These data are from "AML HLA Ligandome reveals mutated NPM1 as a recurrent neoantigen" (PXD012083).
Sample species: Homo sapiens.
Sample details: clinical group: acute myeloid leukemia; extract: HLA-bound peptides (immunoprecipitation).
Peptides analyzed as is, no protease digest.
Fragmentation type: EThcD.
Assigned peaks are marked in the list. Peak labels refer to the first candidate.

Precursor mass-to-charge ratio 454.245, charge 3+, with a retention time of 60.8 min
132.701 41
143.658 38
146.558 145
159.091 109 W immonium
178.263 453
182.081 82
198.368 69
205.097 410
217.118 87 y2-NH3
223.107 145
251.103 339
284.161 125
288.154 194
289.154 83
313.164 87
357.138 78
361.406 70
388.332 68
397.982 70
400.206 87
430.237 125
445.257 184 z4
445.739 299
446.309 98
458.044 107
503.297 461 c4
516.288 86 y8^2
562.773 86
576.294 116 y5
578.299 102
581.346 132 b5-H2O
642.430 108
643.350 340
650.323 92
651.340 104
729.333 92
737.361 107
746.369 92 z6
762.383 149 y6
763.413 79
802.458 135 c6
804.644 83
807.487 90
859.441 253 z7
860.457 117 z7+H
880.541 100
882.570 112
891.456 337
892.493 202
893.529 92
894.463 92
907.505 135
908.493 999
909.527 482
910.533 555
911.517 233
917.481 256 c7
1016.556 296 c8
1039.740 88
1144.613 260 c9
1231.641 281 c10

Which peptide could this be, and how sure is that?
ETVRLWDVQSK
Reliability: 0.99

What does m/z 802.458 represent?
mz=802.458; ion=c6; description=the first 6 residues (ETVRLW), charge 1+

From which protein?
WD repeat-containing protein 18 (WDR18, Q9BV38), residues 291 to 301.

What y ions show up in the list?
y5, y6 and y8.

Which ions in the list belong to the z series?
z4, z6 and z7.